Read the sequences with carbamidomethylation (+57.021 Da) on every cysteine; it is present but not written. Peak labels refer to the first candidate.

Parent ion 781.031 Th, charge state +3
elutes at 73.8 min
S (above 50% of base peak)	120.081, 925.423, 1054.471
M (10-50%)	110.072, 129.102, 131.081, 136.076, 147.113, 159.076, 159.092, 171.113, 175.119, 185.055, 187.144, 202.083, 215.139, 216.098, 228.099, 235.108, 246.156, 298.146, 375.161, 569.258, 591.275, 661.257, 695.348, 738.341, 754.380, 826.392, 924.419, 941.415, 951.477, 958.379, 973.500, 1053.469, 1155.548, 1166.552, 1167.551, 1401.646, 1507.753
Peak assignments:
| m/z | ion |
|---|---|
| 175.119 | y1 |
| 246.156 | y2 |
| 695.348 | y6 |
| 826.392 | y7 |
| 941.415 | y8 |
| 1155.548 | y10 |
| 569.258 | b5 |
| 925.423 | b8 |
| 120.081 | immonium F |
| 136.076 | immonium Y |
Best match: (pyro)-QLSQEQLDNFTLDMNTAYAR
Estimated confidence: high
Competing matches: n/a
Mods: cyclisation to pyroglutamate on the N-terminus | Molecular formula: C100H153N27O36S | Calculated mass: 2340.0692 Da | Intensity explained: 35% | Bonds covered: 8 of 19 | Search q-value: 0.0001 | Measured neutral mass: 2340.071 Da

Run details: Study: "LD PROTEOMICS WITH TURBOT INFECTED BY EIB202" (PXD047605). Sample species: Scophthalmus maximus. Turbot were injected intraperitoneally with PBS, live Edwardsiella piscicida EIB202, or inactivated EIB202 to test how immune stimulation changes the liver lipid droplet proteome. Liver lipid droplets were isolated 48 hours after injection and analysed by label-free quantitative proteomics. Conditions of this sample: material: liver lipid droplets; time: 48 hours post-injection; treatment: PBS injection (control). The protease here was trypsin. These are HCD spectra acquired on Q Exactive HF.